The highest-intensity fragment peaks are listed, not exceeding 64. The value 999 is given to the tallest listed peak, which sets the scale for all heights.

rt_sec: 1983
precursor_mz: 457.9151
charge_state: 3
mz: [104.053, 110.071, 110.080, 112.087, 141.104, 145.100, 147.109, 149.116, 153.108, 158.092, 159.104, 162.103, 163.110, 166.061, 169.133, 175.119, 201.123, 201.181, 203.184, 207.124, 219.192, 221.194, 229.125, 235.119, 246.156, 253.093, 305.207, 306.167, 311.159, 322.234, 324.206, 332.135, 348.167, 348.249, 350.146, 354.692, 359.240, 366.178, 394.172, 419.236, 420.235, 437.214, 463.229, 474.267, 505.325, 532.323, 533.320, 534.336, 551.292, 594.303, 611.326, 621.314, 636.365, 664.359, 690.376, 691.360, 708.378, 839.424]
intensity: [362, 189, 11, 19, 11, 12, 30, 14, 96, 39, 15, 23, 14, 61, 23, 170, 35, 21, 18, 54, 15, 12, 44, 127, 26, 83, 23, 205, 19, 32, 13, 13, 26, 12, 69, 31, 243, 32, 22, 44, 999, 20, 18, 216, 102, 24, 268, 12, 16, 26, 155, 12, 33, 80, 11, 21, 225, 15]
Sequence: (itraq8)-DLMPHDLAR
Confidence: firm
Alternatives: -
Modified residues: an iTRAQ 8-plex tag on the N-terminus | Precursor error: -3.5 ppm | Matched intensity: 83% | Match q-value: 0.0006 | Source protein: Trifunctional enzyme subunit beta, mitochondrial (HADHB, A0A452FZ72) | Organism: Capra hircus | Observed mass: 1370.723 Da | Residues the ladder does not order: none
Labelled peaks: immonium M = 104.05, immonium H = 110.07, immonium R-NH3 = 112.09, y1-NH3 = 158.09, y1 = 175.12, internal-PH-CO = 207.12, internal-PH = 235.12, y2 = 246.16, internal-HD = 253.09, y5 2+ = 306.17, internal-PHD = 350.15, y6 2+ = 354.69, y3 = 359.24, internal-HDL = 366.18, b1 = 420.24, internal-HDLA = 437.21, internal-PHDL = 463.23, y4 = 474.27, a2 = 505.33, b2 = 533.32, y5-NH3 = 594.30, y5 = 611.33, a3 = 636.37, b3 = 664.36, y6 = 708.38, y7 = 839.42

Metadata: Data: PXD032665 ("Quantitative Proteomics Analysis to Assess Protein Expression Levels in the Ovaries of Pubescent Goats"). Species of origin: Capra hircus. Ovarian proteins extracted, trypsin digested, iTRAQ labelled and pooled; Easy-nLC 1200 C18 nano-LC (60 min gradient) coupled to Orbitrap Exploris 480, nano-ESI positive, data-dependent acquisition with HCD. Proteolysis was carried out with trypsin.